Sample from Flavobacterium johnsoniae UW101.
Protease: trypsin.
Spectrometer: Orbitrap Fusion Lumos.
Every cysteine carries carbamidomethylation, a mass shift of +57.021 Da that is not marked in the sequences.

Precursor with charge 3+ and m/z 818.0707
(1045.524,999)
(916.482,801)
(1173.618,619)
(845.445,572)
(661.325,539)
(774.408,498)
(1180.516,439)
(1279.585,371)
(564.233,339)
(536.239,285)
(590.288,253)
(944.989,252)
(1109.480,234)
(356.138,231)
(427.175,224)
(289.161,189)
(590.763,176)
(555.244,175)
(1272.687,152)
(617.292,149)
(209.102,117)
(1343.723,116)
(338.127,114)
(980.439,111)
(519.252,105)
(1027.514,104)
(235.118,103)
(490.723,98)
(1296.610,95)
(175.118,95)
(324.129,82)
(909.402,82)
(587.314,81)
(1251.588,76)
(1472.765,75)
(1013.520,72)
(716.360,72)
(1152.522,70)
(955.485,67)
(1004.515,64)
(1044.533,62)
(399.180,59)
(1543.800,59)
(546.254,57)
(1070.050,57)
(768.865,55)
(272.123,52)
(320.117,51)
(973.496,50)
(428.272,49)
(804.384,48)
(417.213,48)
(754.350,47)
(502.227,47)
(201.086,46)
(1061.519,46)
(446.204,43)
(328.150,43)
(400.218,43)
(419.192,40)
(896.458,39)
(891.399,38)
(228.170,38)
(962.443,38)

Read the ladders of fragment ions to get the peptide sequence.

Given a precursor m/z of 818.0707 and a charge of 3+, the neutral mass equals 2451.190 Da.

Reading the y ions from the C-terminus, with water plus a proton (19.018) as the start:
y1 175.118: +156.100 = R
y2 289.161: +114.043 = N
y4 519.252: +230.091 = a gap that fits E + T, or M + V (order open)
y5 590.288: +71.036 = A
y6 661.325: +71.037 = A
y7 774.408: +113.083 = L/I
y8 845.445: +71.037 = A
y9 916.482: +71.037 = A
y10 1045.524: +129.042 = E
y11 1173.618: +128.094 = K
y12 1272.687: +99.069 = V
y13 1343.723: +71.036 = A
y14 1472.765: +129.042 = E
y15 1543.800: +71.035 = A
Gap between the last y ion and the whole peptide (MH+): 908.40 = residues not identified by this step

From the N-terminus, the b series, with one proton (1.007) as its origin:
b? 356.138: +355.131 = residues not identified by this step
b? 427.175: +71.037 = A
b? 564.233: +137.058 = H
b? 909.402: +345.169 = residues not identified by this step
b? 980.439: +71.037 = A
b? 1109.480: +129.041 = E
b? 1180.516: +71.036 = A
b? 1279.585: +99.069 = V

Partial sequence: [355.131 Da]AH[345.169 Da]AEAVKEAALAA[230.091 Da]NR. Each L may be isoleucine.

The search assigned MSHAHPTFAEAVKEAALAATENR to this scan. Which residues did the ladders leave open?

Gap 355.131 -> MSH (355.131)
Gap 345.169 -> PTF (345.169)
Gap 230.091 -> TE (230.090)
Whole peptide: calculated 2451.196 Da, measured 2451.190.

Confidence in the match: 0.99
Peak identities: 175.118: y1, 289.161: y2, 519.252: y4, 590.288: y5, 661.325: y6, 774.408: y7, 845.445: y8, 916.482: y9, 1045.524: y10, 1173.618: y11, 587.314: y11²⁺, 1272.687: y12, 1343.723: y13, 1472.765: y14, 1543.800: y15, 944.989: y18²⁺, 1013.520: y19²⁺, 356.138: b3, 427.175: b4, 564.233: b5, 909.402: b8, 980.439: b9, 490.723: b9²⁺, 1109.480: b10, 555.244: b10²⁺, 1180.516: b11, 590.763: b11²⁺, 1279.585: b12, 768.865: b14²⁺, 804.384: b15²⁺, 502.227: y4-NH3, 1027.514: y10-H2O, 1004.515: y19-H2O²⁺, 338.127: b3-H2O, 891.399: b8-H2O, 399.180: a4, 536.239: a5, 1152.522: a11, 1251.588: a12, 201.086: int(AE), 209.102: int(HA), 228.170: int(VK), 235.118: int(HP), 272.123: int(AEA), 400.218: int(KEAA), 417.213: int(PTFA), 419.192: int(FAEA), 546.254: int(PTFAE), 617.292: int(PTFAEA)